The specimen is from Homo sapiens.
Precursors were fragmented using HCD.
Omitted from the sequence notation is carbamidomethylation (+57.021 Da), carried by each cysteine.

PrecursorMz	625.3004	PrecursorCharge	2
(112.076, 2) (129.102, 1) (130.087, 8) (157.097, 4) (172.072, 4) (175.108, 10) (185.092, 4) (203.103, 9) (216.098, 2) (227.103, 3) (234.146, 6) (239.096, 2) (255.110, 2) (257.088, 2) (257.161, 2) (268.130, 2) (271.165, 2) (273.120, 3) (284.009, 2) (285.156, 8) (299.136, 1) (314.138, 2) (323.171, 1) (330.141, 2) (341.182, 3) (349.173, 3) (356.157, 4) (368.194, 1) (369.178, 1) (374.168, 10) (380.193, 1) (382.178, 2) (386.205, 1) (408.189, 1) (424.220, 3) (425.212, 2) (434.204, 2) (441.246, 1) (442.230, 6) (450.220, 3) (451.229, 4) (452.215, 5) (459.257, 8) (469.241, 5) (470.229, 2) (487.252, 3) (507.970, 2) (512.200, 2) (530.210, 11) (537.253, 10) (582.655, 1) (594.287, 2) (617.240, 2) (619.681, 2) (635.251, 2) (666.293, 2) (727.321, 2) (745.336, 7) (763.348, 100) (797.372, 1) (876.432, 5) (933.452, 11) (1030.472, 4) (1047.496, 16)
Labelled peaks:
234.15 → y2 +SK
349.17 → y3 +D
450.22 → y4 +T
537.25 → y5 +S
666.29 → y6 +E
763.35 → y7 +P
382.18 → y7²⁺
876.43 → y8 +L
933.45 → y9 +G
1047.50 → y10 +N
203.10 → b2 +TT
374.17 → b4 +NG
487.25 → b5 +L
129.10 → y1-H2O
130.09 → y1-NH3
745.34 → y7-H2O
1030.47 → y10-NH3
185.09 → b2-H2O
299.14 → b3-H2O
356.16 → b4-H2O
469.24 → b5-H2O
470.23 → b5-NH3
175.11 → a2
459.26 → a5
172.07 → internal NG
216.10 → internal TN
227.10 → internal PE
255.11 → internal TNG-H2O
273.12 → internal TNG
285.16 → internal NGL
314.14 → internal PES
386.21 → internal TNGL
530.21 → internal PESTD
617.24 → internal PESTDS
Suggested sequence: TTNGLPESTDSK - secure
Elemental formula: C50H84N14O23
Theoretical neutral mass: 1248.5834 Da
Share of listed intensity explained: 81%
Backbone bonds with an ion: 9 of 11
Species: Homo sapiens
Observed mass: 1248.586 Da
Stretches of unproven order: S11-K12